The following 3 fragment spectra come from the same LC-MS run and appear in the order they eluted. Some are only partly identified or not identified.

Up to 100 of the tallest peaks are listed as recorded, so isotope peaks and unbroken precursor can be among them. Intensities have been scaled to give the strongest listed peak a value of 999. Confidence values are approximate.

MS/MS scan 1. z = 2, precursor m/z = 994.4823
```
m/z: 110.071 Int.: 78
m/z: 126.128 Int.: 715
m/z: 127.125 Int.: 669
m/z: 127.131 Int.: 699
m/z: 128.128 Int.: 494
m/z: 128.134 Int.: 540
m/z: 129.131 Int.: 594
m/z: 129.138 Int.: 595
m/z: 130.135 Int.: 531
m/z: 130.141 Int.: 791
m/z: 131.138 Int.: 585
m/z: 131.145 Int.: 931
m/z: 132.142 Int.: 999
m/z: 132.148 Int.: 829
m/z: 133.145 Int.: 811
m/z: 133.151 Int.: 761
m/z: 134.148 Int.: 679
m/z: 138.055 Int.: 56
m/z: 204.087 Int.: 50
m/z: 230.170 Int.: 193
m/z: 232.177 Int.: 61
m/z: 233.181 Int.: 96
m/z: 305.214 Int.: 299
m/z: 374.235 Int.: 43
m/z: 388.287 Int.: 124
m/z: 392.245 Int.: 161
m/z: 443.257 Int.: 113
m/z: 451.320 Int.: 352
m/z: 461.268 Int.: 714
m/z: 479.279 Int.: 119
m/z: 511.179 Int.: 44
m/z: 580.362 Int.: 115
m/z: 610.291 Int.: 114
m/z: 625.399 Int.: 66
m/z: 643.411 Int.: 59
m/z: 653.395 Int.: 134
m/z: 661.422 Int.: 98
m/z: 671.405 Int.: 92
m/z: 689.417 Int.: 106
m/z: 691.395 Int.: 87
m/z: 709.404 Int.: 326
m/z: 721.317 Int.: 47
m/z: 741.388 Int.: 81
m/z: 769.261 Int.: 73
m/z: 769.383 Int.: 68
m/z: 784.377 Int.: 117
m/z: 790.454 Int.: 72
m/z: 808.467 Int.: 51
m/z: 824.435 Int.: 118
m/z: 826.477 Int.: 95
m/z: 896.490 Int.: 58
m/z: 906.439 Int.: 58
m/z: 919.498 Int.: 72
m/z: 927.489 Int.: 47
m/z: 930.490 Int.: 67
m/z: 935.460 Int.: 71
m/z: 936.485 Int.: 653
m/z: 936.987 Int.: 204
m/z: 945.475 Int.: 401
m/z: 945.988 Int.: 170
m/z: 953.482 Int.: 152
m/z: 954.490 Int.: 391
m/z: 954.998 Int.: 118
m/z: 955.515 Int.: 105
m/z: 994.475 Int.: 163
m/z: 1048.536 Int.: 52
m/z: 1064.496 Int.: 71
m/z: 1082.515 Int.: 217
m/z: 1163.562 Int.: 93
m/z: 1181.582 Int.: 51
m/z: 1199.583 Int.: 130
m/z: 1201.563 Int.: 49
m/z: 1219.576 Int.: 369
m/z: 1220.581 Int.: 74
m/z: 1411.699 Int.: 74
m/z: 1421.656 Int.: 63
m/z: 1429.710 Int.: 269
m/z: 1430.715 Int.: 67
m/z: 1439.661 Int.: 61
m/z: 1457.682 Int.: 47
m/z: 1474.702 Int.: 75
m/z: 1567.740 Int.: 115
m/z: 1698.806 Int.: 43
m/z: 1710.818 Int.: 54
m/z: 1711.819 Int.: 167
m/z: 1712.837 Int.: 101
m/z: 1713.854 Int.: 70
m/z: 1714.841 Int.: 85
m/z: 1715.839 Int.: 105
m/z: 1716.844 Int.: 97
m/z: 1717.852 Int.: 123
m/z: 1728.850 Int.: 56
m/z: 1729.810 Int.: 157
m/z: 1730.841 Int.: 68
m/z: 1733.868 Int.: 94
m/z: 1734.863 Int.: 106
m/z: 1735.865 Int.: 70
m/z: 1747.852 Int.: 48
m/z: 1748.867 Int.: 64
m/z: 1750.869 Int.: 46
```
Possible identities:
1. [+304.2071]-SS[+79.9663]PIHEEDEEK[+304.2071], almost certain
Protein: E3 ubiquitin-protein ligase MGRN1 (MGRN1, O60291)
Observed mass: 1986.950 Da
Cleavage: one end was not made by the enzyme
Ion assignments:
- 110.071: immonium H
- 126.128: tag reporter
- 127.125: tag reporter
- 127.131: tag reporter
- 128.128: tag reporter
- 128.134: tag reporter
- 129.131: tag reporter
- 129.138: tag reporter
- 130.135: tag reporter
- 130.141: tag reporter
- 131.138: tag reporter
- 131.145: tag reporter
- 132.142: tag reporter
- 132.148: tag reporter
- 133.145: tag reporter
- 133.151: tag reporter
- 134.148: tag reporter
- 305.214: tag ion
- 392.245: b1
- 451.320: y1
- 461.268: b2-98
- 511.179: HEED internal
- 580.362: y2
- 610.291: y7(2+)
- 671.405: b4-98
- 691.395: y3-18
- 709.404: y3
- 721.317: PIHEED internal
- 741.388: a4
- 769.383: b4
- 808.467: b5-98
- 824.435: y4
- 906.439: b5
- 935.460: y5-18
- 953.482: y5
- 994.475: precursor(2+)
- 1064.496: y6-18
- 1082.515: y6
- 1181.582: b8-98
- 1201.563: y7-18
- 1219.576: y7
- 1220.581: y7 iso1
- 1411.699: y9-18
- 1429.710: y9
- 1430.715: y9 iso1
- 1439.661: b10-98

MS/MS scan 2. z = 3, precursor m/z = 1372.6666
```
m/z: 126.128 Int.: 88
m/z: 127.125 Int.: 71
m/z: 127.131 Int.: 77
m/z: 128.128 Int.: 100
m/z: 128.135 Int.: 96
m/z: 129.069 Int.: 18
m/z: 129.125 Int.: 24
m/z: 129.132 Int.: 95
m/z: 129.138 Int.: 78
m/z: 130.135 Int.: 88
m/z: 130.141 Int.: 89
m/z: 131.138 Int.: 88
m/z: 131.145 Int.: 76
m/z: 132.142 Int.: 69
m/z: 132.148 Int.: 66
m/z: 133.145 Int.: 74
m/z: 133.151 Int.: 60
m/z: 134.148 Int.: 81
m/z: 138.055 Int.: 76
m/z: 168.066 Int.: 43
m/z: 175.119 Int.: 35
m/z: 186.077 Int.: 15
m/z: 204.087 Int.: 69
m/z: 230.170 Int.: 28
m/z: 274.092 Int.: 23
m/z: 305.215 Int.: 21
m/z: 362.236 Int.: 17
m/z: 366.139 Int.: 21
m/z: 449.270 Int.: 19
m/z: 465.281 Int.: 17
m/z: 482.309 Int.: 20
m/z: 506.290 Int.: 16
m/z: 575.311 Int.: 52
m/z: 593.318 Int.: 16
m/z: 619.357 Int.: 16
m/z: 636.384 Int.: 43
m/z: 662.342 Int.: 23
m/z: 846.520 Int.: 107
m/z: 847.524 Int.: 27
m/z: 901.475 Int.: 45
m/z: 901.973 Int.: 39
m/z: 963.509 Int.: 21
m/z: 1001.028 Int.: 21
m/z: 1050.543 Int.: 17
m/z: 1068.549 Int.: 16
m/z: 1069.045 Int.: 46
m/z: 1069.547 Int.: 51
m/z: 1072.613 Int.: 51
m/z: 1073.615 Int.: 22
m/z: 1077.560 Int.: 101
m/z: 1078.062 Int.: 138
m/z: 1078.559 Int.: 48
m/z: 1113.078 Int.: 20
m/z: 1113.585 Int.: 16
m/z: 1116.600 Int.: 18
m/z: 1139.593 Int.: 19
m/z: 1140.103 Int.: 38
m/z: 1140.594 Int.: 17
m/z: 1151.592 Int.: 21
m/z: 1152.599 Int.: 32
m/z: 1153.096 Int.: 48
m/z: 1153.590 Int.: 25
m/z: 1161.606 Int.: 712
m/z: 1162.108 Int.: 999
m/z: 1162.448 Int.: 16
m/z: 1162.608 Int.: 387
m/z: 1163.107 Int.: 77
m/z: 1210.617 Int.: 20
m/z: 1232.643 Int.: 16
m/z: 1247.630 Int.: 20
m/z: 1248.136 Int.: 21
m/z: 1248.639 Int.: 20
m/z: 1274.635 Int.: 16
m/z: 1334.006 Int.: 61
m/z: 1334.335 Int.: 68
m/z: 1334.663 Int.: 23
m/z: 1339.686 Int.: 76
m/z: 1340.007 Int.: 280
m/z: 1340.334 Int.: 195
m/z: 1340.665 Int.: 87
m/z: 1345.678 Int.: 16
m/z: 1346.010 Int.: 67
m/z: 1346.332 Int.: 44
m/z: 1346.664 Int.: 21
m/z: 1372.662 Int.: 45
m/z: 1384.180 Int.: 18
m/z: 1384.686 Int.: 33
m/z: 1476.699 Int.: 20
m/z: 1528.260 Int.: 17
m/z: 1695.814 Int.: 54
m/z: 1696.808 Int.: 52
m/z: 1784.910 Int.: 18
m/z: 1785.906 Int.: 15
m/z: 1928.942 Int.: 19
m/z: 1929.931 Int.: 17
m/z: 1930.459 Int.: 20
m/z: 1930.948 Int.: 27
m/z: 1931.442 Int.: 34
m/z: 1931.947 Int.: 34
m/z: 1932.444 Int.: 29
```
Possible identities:
1. [+304.2071]-GSGSS[+79.9663]TSLSTVGSEGDPAPGPTPAC[+57.0215]SASRPEPLPGPPIR selected as M+1, about even
2. [+304.2071]-GSGS[+79.9663]STSLSTVGSEGDPAPGPTPAC[+57.0215]SASRPEPLPGPPIR selected as M+1, less likely
3. [+304.2071]-GSGSST[+79.9663]SLSTVGSEGDPAPGPTPAC[+57.0215]SASRPEPLPGPPIR selected as M+1, less likely
Protein: Pleckstrin homology domain-containing family G member 2 (PLEKHG2, Q9H7P9)
Observed mass: 4114.978 Da (M+1 peak)
Ion assignments (first sequence):
- 126.128: tag reporter
- 127.125: tag reporter
- 127.131: tag reporter
- 128.128: tag reporter
- 128.135: tag reporter
- 129.125: tag reporter
- 129.132: tag reporter
- 129.138: tag reporter
- 130.135: tag reporter
- 130.141: tag reporter
- 131.138: tag reporter
- 131.145: tag reporter
- 132.142: tag reporter
- 132.148: tag reporter
- 133.145: tag reporter
- 133.151: tag reporter
- 134.148: tag reporter
- 175.119: y1
- 305.215: tag ion
- 362.236: b1
- 449.270: b2
- 465.281: y4-17
- 482.309: y4
- 506.290: b3
- 575.311: b4-18
- 593.318: b4
- 619.357: y6-17
- 636.384: y6
- 662.342: b5-98
- 846.520: y8
- 847.524: y8 iso1
- 901.475: y17(2+)
- 901.973: y17(2+) iso1
- 963.509: b8-98
- 1050.543: b9-98
- 1068.549: y21-18(2+)
- 1069.045: y21-17(2+)
- 1069.547: y21-17(2+) iso1
- 1072.613: y10
- 1073.615: y10 iso1
- 1077.560: y21(2+)
- 1078.062: y21(2+) iso1
- 1078.559: y21(2+) iso2
- 1113.078: y22(2+)
- 1113.585: y22(2+) iso1
- 1151.592: b10-98
- 1152.599: y23-18(2+)
- 1153.096: y23-18(2+) iso1
- 1153.590: y23-18(2+) iso2
- 1161.606: y23(2+)
- 1162.108: y23(2+) iso1
- 1162.608: y23(2+) iso2
- 1163.107: y23(2+) iso3
- 1210.617: y24-17(2+)
- 1247.630: y25(2+)
- 1248.136: y25(2+) iso1
- 1248.639: y25(2+) iso2
- 1384.180: y28(2+)
- 1384.686: y28(2+) iso1
- 1695.814: b16-98
- 1696.808: b16-98 iso1
- 1784.910: y17-17
- 1785.906: y17-17 iso1

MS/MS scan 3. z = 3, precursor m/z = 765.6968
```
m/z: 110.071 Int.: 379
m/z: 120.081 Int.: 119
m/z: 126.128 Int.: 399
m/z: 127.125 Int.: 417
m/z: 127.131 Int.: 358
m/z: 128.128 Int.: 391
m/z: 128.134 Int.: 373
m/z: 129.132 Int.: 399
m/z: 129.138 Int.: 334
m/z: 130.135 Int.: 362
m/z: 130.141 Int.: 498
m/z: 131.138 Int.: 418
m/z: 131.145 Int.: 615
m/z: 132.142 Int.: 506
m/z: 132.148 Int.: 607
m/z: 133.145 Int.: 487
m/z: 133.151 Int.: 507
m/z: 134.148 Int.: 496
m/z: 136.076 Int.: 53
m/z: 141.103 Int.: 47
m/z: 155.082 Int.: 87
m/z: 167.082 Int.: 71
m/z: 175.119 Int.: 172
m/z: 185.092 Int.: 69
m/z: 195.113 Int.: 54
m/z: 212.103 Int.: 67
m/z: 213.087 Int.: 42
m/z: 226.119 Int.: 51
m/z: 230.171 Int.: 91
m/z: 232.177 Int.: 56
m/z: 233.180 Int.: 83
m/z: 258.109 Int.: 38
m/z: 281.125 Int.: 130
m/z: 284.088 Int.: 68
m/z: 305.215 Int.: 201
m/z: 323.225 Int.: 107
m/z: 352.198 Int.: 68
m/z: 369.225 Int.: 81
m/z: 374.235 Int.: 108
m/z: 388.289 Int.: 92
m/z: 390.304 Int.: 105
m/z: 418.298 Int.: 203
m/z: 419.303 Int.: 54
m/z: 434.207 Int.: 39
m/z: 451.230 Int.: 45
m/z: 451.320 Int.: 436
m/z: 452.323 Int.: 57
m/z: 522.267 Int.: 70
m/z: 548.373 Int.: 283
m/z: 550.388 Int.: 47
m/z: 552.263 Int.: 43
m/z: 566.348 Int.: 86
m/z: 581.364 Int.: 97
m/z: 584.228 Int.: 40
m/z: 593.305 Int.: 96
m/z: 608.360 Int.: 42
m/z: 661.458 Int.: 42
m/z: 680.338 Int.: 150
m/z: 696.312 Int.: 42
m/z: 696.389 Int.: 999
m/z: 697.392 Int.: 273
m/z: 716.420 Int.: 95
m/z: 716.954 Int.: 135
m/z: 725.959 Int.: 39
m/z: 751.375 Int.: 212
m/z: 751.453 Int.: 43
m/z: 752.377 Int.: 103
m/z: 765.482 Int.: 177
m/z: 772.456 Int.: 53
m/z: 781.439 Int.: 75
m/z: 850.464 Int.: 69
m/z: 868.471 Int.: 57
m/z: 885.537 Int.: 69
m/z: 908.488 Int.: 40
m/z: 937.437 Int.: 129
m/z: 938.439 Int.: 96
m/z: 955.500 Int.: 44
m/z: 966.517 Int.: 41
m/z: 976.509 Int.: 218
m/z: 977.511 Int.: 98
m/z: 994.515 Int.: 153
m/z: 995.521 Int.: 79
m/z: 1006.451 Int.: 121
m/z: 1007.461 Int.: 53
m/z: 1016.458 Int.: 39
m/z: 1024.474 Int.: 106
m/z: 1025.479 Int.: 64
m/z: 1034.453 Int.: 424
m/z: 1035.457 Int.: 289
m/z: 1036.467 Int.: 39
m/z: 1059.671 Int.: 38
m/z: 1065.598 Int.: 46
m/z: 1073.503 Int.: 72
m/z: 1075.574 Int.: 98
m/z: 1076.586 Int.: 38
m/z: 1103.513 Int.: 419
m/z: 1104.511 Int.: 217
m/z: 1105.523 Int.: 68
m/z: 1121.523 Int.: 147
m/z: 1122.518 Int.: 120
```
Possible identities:
1. [+304.2071]-IYDPGGSVPS[+79.9663]GEASAAFER selected as M+1, highly likely
Protein: TNFAIP3-interacting protein 1 (TNIP1, Q15025)
Observed mass: 2294.069 Da (M+1 peak)
Ion assignments:
- 120.081: immonium F
- 126.128: tag reporter
- 127.125: tag reporter
- 127.131: tag reporter
- 128.128: tag reporter
- 128.134: tag reporter
- 129.132: tag reporter
- 129.138: tag reporter
- 130.135: tag reporter
- 130.141: tag reporter
- 131.138: tag reporter
- 131.145: tag reporter
- 132.142: tag reporter
- 132.148: tag reporter
- 133.145: tag reporter
- 133.151: tag reporter
- 134.148: tag reporter
- 136.076: immonium Y
- 175.119: y1
- 212.103: PGG internal
- 226.119: y3(2+)
- 258.109: GEA internal
- 305.215: tag ion
- 390.304: a1
- 418.298: b1
- 419.303: b1 iso1
- 434.207: y3-17
- 451.230: y3
- 522.267: y4
- 552.263: y11-98(2+)
- 581.364: b2
- 593.305: y5
- 680.338: y6
- 696.389: b3
- 697.392: b3 iso1
- 751.375: y7
- 752.377: y7 iso1
- 850.464: b5
- 937.437: y9
- 938.439: y9 iso1
- 966.517: a7
- 976.509: b7-18
- 977.511: b7-18 iso1
- 994.515: b7
- 995.521: b7 iso1
- 1006.451: y10-98
- 1007.461: y10-98 iso1
- 1075.574: b8-18
- 1076.586: b8-18 iso1
- 1103.513: y11-98
- 1104.511: y11-98 iso1
- 1105.523: y11-98 iso2

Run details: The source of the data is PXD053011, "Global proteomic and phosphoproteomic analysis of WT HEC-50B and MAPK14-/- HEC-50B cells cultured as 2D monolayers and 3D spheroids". Biological source: Homo sapiens. Enzyme used for proteolysis: trypsin. Tandem mass spectra were obtained on Orbitrap Exploris 480 by means of HCD fragmentation.